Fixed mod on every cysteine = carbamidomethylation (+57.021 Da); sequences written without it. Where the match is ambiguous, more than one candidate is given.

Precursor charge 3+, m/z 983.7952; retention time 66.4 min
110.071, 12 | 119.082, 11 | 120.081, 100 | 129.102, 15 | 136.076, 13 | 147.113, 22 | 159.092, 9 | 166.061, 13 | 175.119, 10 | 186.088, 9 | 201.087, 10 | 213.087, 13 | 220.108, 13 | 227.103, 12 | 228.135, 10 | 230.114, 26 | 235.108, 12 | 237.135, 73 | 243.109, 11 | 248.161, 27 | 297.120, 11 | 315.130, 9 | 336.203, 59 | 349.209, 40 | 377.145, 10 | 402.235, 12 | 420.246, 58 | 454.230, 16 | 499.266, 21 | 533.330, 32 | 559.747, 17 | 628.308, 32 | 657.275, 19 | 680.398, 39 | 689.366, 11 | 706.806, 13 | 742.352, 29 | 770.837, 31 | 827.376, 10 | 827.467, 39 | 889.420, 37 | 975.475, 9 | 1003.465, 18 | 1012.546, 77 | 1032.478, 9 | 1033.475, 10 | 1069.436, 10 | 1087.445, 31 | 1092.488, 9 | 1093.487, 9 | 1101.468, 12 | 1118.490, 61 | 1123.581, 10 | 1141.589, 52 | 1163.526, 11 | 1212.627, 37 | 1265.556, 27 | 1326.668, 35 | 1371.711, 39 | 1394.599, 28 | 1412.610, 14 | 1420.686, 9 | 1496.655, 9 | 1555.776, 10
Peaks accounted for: [(110.071, "imm(H)"), (120.081, "imm(F)"), (129.102, "y1-H2O"), (136.076, "imm(Y)"), (147.113, "y1"), (186.088, "internal NA"), (201.087, "internal AE"), (230.114, "internal TQ"), (237.135, "b2"), (243.109, "internal QN"), (248.161, "y2"), (297.120, "internal NAE-H2O"), (315.130, "internal NAE"), (336.203, "b3"), (349.209, "y3"), (377.145, "internal FND"), (402.235, "y4-H2O"), (420.246, "y4"), (499.266, "b4"), (533.330, "y5"), (559.747, "b9++"), (628.308, "b5"), (680.398, "y6"), (742.352, "b6"), (827.467, "y7"), (889.420, "b7"), (975.475, "a8"), (1003.465, "b8"), (1012.546, "y9"), (1101.468, "b9-NH3"), (1118.490, "b9"), (1123.581, "y10-H2O"), (1141.589, "y10"), (1212.627, "y11"), (1265.556, "b10"), (1326.668, "y12"), (1394.599, "b11"), (1555.776, "y14")]
Putative peptide: VHVYENFNDFETQNAEGQFFLATTK, probability 99%
Modifications: none; Monoisotopic mass: 2948.3617 Da; Precursor mass error: +0.7 ppm; Bond coverage: 21 of 24; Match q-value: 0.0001; From protein: Putative tRNA (cytidine(34)-2'-O)-methyltransferase (GQ588_09290, A0A857DM93); Location: 62-86; Protein's organism: Dehalobacter restrictus; Observed mass: 2948.364 Da

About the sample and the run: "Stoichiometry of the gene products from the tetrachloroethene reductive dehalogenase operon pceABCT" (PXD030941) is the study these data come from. Sample: Dehalobacter restrictus. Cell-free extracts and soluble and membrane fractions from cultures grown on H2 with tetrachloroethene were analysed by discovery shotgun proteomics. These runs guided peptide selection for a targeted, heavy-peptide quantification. The peptides come from proteins digested with trypsin. MS/MS on Orbitrap Exploris 480, fragmentation by HCD.